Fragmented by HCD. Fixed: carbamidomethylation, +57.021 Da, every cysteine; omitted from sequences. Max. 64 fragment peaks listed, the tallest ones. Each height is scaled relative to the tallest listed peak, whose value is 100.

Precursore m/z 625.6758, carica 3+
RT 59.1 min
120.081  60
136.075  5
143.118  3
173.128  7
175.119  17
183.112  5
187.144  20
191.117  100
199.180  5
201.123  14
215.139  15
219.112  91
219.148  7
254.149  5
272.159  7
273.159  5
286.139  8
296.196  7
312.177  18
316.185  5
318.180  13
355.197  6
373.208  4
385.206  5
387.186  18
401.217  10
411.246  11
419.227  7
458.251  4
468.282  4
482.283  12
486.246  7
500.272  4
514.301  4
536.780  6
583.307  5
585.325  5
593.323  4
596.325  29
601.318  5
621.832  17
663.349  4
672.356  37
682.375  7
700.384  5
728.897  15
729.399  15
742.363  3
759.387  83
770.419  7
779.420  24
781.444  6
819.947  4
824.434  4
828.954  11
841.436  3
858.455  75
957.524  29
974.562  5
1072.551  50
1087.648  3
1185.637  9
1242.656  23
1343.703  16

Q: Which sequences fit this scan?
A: AFVTLTGLDVVYNAVHR (firm)

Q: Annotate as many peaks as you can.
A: 191.117 [a2], 219.112 [b2], 759.387 [y6], 858.455 [y7], 120.081 [Imm-F], 1072.551 [y9], 672.356 [y12++], 957.524 [y8], 596.325 [y5], 779.420 [y14++], 1242.656 [y11], 187.144 [internal TL-CO], 387.186 [internal TGLD], 312.177 [y2], 621.832 [y11++], 175.119 [y1], 1343.703 [y12], 215.139 [internal TL], 729.399 [y13++ 13C], 728.897 [y13++], 201.123 [internal VT], 318.180 [b3], 482.283 [y4], 411.246 [y3], 828.954 [y15++], 401.217 [b4-H2O], 1185.637 [y10], 286.139 [internal GLD], 419.227 [b4], 272.159 [internal LTG], 173.128 [internal VT-CO], 770.419 [y14-H2O++], 536.780 [y9++], 254.149 [internal LTG-H2O], 183.112 [internal VT-H2O], 136.075 [Imm-Y], 316.185 [internal TLT], 385.206 [internal GLDV], 663.349 [y12-H2O++], 514.301 [b5-H2O], 593.323 [y10++], 819.947 [y15-H2O++], 373.208 [internal TLTG], 742.363 [y6-NH3], 841.436 [y7-NH3]

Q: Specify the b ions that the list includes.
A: b2, b3 and b4.

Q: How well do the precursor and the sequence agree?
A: Referenced to the computed m/z of 625.6756, the error is +0.3 ppm.

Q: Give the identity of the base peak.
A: What appears at m/z 191.117 is a2, namely the first 2 residues (AF), charge 1+, minus CO.